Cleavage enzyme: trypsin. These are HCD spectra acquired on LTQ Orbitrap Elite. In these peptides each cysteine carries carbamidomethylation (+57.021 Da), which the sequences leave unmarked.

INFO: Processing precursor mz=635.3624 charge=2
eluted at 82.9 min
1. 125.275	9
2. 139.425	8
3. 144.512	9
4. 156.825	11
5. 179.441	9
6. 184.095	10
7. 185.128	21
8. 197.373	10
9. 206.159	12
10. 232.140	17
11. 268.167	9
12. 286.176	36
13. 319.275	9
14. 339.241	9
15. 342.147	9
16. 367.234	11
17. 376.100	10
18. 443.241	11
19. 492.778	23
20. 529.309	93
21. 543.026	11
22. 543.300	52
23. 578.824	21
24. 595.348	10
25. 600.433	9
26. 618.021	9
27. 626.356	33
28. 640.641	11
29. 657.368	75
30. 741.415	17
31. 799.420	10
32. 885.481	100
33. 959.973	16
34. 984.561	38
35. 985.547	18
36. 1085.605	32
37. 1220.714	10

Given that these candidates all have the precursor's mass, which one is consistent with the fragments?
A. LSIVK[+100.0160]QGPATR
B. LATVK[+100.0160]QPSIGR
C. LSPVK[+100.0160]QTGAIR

B
Matches among the b and y ions: 1 for A, 13 for B and 1 for C.

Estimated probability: 90%
Ions assigned: 185.128: b2, 232.140: y2, 268.167: b3-H2O, 286.176: b3, 367.234: b4-H2O, 443.241: y7²⁺, 492.778: y8²⁺, 529.309: y5, 543.300: y9²⁺, 578.824: y10²⁺, 595.348: b5-H2O, 626.356: precursor-H2O²⁺, 657.368: y6, 741.415: b6, 885.481: y7, 984.561: y8, 1085.605: y9